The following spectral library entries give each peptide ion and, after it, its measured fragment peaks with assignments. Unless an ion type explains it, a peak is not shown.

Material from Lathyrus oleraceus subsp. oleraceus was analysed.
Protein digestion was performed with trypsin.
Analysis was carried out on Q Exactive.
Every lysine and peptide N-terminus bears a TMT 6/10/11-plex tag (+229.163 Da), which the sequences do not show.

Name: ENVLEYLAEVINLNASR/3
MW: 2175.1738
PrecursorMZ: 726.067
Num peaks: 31
136.076 48 imm Y
158.092 5 y1-NH3
175.119 9 y1
185.129 3 internal-LA
200.139 3 internal-IN-CO
201.087 8 internal-AE
228.134 11 internal-IN
230.170 7 intact tag
245.124 3 y2-NH3
300.155 3 internal-AEV
314.171 3 internal-LAE
333.187 3 y3
359.213 6 b1
430.204 3 y4-NH3
447.231 7 y4
473.256 18 b2
544.329 9 a3
560.316 5 y5
572.324 41 b3
657.332 4 y6-NH3
674.358 15 y6
685.408 28 b4
786.458 6 a5
787.443 28 y7
814.451 100 b5
886.513 9 y8
949.520 4 a6
977.513 32 b6
1015.555 8 y9
1086.595 12 y10
1161.630 3 b8
Est. probability: 0.99

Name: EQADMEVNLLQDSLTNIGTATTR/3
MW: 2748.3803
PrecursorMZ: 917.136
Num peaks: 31
158.092 4 y1-NH3
175.119 14 y1
200.139 7 internal-NL-CO
214.118 9 internal-VN
216.098 5 internal-TN
228.134 5 internal-NL
230.170 13 intact tag
244.093 6 internal-QD
259.140 4 y2-NH3
261.090 6 internal-ME
359.213 9 b1
377.215 4 y3
448.252 6 y4
487.273 10 b2
549.298 4 y5
558.308 10 b3
606.321 30 y6
673.335 74 b4
719.405 9 y7
804.376 48 b5
833.448 15 y8
905.424 13 a6
933.418 100 b6
934.498 23 y9
1032.487 28 b7
1047.581 7 y10
1134.614 19 y11
1146.530 47 b8
1249.636 16 y12
1259.615 25 b9
1377.701 14 y13
Est. probability: 0.99

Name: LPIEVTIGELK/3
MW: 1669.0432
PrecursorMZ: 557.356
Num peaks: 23
183.113 10 internal-VT-H2O
183.149 4 internal-PI-CO
201.123 4 internal-VT
211.144 6 internal-PI
230.170 51 intact tag
315.259 16 a1
340.186 6 internal-PIE
343.254 63 b1
376.275 64 y1
440.306 16 b2
489.360 37 y2
525.396 12 a3
553.392 39 b3
618.403 11 y3
654.438 11 a4
657.414 5 y4-H2O
675.424 62 y4
682.434 100 b4
753.510 5 a5
781.503 25 b5
788.507 11 y5
864.535 21 b6-H2O
882.551 14 b6
Est. probability: 0.99

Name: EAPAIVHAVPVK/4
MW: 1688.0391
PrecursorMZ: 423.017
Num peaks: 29
110.072 67 imm H
181.108 4 internal-HA-CO
209.103 12 internal-HA
230.170 22 intact tag
237.134 8 internal-VH
308.171 11 internal-VHA
331.218 7 a1
350.218 4 internal-IVH
359.212 24 b1
359.246 3 y1-NH3
376.275 97 y1
402.255 8 a2
421.255 4 internal-AIVH
430.250 46 b2
475.344 21 y2
518.309 5 internal-PAIVH
527.302 6 b3
570.345 7 a4
572.396 26 y3
598.339 41 b4
683.428 12 a5
711.423 70 b5
782.496 5 a6
810.491 100 b6
919.556 5 a7
947.551 60 b7
990.592 3 a8
1018.588 33 b8
1117.658 3 b9
Est. probability: 0.99